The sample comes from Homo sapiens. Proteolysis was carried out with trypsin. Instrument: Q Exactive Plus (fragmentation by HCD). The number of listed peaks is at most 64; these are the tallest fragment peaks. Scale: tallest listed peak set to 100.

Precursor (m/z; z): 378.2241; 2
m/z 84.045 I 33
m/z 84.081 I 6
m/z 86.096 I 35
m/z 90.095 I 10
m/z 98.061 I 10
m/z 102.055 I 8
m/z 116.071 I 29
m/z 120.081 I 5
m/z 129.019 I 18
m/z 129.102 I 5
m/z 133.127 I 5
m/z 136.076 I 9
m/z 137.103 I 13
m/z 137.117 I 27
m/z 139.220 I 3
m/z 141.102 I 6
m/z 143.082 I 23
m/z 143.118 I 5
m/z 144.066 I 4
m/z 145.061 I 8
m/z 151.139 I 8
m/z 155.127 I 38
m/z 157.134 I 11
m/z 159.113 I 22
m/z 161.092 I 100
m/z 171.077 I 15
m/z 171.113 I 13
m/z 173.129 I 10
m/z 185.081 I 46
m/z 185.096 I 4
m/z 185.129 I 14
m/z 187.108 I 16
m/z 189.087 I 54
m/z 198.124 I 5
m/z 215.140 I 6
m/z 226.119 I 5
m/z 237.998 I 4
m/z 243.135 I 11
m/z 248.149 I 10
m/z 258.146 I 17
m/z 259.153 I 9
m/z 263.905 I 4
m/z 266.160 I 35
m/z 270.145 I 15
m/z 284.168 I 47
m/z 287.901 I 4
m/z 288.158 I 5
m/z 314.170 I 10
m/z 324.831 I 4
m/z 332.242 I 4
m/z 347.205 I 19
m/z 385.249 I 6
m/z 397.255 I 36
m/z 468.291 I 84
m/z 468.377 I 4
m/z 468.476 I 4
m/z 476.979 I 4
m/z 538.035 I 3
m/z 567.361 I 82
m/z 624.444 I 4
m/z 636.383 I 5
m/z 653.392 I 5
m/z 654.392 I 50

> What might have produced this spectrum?
#1 TSVALEK[Label:13C(6)15N(2)] (99%)

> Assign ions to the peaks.
Imm-E-H2O = 84.045; Imm-L/I = 86.096; Imm-E = 102.055; y1-H2O = 137.117; int(VA-CO) = 143.118; y1 = 155.127; int(AL-CO) = 157.134; int(SV-CO) = 159.113; a2 = 161.092; b2-H2O = 171.077; int(VA) = 171.113; int(AL) = 185.129; int(SV) = 187.108; b2 = 189.087; int(LE-CO) = 215.140; int(LE) = 243.135; int(SVA) = 258.146; y2-H2O = 266.160; b3-H2O = 270.145; y2 = 284.168; b3 = 288.158; int(ALE) = 314.170; y3 = 397.255; y4 = 468.291; y5 = 567.361; y6-H2O = 636.383; y6 = 654.392